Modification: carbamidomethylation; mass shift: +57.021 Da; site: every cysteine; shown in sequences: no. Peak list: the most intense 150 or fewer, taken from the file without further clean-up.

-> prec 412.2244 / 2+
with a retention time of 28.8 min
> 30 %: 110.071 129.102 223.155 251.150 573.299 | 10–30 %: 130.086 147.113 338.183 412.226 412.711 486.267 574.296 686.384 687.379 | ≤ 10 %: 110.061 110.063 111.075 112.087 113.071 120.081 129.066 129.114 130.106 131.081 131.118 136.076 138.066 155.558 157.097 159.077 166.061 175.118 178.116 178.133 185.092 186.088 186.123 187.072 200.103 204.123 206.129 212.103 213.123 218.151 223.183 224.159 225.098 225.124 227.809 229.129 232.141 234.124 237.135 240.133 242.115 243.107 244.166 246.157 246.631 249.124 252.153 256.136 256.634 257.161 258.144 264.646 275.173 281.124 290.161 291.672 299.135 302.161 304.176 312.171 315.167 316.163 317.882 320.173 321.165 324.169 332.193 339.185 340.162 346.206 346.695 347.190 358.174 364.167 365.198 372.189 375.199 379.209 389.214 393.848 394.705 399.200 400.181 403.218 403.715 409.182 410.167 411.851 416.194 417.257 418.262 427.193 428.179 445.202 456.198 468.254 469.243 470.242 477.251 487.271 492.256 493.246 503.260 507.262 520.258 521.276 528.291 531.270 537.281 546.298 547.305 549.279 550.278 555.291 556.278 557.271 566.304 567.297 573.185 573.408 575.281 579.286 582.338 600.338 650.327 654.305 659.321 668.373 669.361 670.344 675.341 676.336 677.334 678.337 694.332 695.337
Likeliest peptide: HLSPGGQK
Probability correct: 99%
Mods: none; Molecular formula: C35H58N12O11; Theoretical neutral mass: 822.4348 Da; Precursor error: -0.7 ppm; Cleavages seen: 7 of 7; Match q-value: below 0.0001; Measured neutral mass: 822.434 Da; Order not fixed by the main ion series: none
Matched peaks: immonium H 110.071 | a2 223.155 | b2 251.150 | y1-H2O 129.102 | y6 573.299 | y5 486.267 | y1 147.113 | y1-NH3 130.086 | prec++ 412.226 | b3 338.183 | y7 686.384 | y2-NH3 258.144 | PGGQ internal 340.162 | b6 549.279 | y4 389.214 | y5-NH3 469.243 | y3 332.193 | b5 492.256 | y6-H2O 555.291 | b3-H2O 320.173 | y5 isotope 487.271 | y2-H2O 257.161 | prec-NH3++ 403.715 | b2 isotope 252.153 | b7 677.334 | y1-H2O isotope 130.106 | b6-H2O 531.270 | y7-NH3 669.361 | immonium H isotope 111.075 | a2 isotope 224.159 | SP-CO internal 157.097 | SP internal 185.092 | GQ internal 186.088 | y2 275.173 | prec-H2O++ 403.218 | y3-NH3 315.167 | b5++ 246.631 | y4-NH3 372.189 | SPGG internal 299.135 | b6 isotope 550.278 | b7-H2O 659.321 | y7-H2O 668.373 | b3 isotope 339.185 | GGQ internal 243.107 | PGG internal 212.103 | b7 isotope 678.337 | SPG internal 242.115 | y5-NH3 isotope 470.242

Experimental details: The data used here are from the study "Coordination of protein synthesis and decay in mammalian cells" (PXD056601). The sample analysed here came from Mus musculus. The digestion used trypsin. Note that the data were acquired on Orbitrap Exploris 480 with HCD fragmentation.